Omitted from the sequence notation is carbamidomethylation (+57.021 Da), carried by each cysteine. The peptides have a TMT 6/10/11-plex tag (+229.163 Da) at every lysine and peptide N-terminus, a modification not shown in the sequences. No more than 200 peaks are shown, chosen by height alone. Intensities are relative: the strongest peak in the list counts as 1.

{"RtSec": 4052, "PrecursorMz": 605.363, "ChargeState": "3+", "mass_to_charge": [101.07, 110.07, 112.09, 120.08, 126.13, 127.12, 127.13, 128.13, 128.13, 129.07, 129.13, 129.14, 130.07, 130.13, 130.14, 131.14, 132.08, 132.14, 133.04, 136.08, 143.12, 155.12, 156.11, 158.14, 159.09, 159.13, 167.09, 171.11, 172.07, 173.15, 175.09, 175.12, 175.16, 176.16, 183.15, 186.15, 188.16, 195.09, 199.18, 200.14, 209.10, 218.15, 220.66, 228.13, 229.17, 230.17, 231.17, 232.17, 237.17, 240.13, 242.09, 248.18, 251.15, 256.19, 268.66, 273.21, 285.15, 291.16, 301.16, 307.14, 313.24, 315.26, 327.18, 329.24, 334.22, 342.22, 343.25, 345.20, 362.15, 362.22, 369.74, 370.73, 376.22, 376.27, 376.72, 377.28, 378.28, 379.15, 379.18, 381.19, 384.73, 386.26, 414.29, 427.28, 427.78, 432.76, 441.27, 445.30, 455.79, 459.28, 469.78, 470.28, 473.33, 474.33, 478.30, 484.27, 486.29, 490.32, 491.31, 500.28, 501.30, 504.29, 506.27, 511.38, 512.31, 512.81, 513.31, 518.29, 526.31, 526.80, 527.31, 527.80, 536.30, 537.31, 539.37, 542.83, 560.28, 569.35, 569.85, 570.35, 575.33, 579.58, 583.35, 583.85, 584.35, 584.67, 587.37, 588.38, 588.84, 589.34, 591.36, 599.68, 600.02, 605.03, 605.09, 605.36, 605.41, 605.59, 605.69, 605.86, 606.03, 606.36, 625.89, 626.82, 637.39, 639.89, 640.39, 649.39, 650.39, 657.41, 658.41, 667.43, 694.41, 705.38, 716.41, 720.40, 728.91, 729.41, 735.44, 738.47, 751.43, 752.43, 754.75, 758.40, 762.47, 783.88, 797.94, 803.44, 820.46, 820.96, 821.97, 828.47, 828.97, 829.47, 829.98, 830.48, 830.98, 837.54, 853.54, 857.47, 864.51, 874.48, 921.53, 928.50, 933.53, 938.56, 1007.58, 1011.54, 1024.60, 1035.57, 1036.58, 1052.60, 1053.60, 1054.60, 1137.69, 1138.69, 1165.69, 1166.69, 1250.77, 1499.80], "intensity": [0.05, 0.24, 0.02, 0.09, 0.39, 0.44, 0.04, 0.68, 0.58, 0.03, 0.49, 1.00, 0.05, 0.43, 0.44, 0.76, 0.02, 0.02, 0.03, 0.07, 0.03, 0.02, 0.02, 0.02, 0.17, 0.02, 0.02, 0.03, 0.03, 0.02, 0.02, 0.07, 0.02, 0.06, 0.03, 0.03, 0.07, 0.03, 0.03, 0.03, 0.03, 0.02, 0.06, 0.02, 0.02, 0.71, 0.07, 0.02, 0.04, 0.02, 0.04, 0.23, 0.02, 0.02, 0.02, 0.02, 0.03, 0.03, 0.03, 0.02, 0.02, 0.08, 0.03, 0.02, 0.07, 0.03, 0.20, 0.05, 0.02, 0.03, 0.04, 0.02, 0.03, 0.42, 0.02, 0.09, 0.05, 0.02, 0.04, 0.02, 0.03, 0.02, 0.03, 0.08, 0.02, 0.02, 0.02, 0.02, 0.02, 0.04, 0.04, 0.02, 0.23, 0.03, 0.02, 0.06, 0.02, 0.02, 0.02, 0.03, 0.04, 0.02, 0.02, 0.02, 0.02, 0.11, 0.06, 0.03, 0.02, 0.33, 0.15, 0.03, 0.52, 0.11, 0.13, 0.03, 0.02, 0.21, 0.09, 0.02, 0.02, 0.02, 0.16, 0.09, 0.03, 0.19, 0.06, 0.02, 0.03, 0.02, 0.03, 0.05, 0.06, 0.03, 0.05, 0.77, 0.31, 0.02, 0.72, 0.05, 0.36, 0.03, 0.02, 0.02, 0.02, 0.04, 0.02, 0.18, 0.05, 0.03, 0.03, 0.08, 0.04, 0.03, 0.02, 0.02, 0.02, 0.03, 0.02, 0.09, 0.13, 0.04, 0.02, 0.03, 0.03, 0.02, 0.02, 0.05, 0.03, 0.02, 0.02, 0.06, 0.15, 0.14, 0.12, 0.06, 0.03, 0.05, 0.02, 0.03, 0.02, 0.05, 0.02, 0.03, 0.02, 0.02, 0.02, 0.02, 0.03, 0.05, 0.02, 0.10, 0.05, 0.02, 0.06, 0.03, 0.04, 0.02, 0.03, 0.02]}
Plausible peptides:
1. DRPLGLGNLICK (99%)
Modifications: only the fixed ones | Explained intensity: 65%
Peak identities:
| m/z | ion |
|---|---|
| 112.09 | Imm-R-NH3 |
| 126.13 | reporter ion |
| 127.12 | reporter ion |
| 127.13 | reporter ion |
| 128.13 | reporter ion |
| 128.13 | reporter ion |
| 129.13 | reporter ion |
| 129.14 | reporter ion |
| 130.13 | reporter ion |
| 130.14 | reporter ion |
| 131.14 | reporter ion |
| 132.14 | reporter ion isotope |
| 133.04 | Imm-C(cam) |
| 228.13 | int GLG |
| 230.17 | whole tag |
| 231.17 | whole tag isotope |
| 232.17 | whole tag 2nd isotope |
| 251.15 | b2²⁺ |
| 268.66 | y2²⁺ |
| 285.15 | int LGN |
| 291.16 | b3-NH3²⁺ |
| 345.20 | b1 |
| 376.22 | b5-NH3²⁺ |
| 376.27 | y1 |
| 376.72 | b5-NH3²⁺ isotope |
| 377.28 | y1 isotope |
| 378.28 | y1 2nd isotope |
| 384.73 | b5²⁺ |
| 432.76 | b6-NH3²⁺ |
| 441.27 | b6²⁺ |
| 469.78 | b7²⁺ |
| 470.28 | b7²⁺ isotope |
| 484.27 | b2-NH3 |
| 501.30 | b2 |
| 518.29 | b8-NH3²⁺ |
| 526.80 | b8²⁺ |
| 527.31 | b8²⁺ isotope |
| 527.80 | b8²⁺ 2nd isotope |
| 536.30 | y2 |
| 537.31 | y2 isotope |
| 583.35 | b9²⁺ |
| 583.85 | b9²⁺ isotope |
| 584.35 | b9²⁺ 2nd isotope |
| 599.68 | prec-NH3³⁺ |
| 600.02 | prec-NH3³⁺ isotope |
| 605.36 | prec³⁺ |
| 605.69 | prec³⁺ isotope |
| 606.03 | prec³⁺ 2nd isotope |
| 639.89 | b10²⁺ |
| 640.39 | b10²⁺ isotope |
| 649.39 | y3 |
| 650.39 | y3 isotope |
| 694.41 | b4-NH3 |
| 735.44 | y11²⁺ |
| 751.43 | b5-NH3 |
| 752.43 | b5-NH3 isotope |
| 762.47 | y4 |
| 864.51 | b6-NH3 |
| 921.53 | b7-NH3 |
| 933.53 | y6 |
| 938.56 | b7 |
| 1024.60 | a8 |
| 1035.57 | b8-NH3 |
| 1036.58 | b8-NH3 isotope |
| 1052.60 | b8 |
| 1053.60 | b8 isotope |
| 1054.60 | b8 2nd isotope |
| 1137.69 | a9 |
| 1138.69 | a9 isotope |
| 1165.69 | b9 |
| 1166.69 | b9 isotope |

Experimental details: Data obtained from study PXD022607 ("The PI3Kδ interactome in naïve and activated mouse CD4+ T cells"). This one is from Mus musculus. Experimental condition: material: CD4+ T cell blasts; extract: streptavidin affinity purification; mixed: p110δ-AviTag vs control pull-down, unstimulated vs TCR-stimulated. The peptides come from proteins digested with trypsin. Measured on Q Exactive Plus (HCD).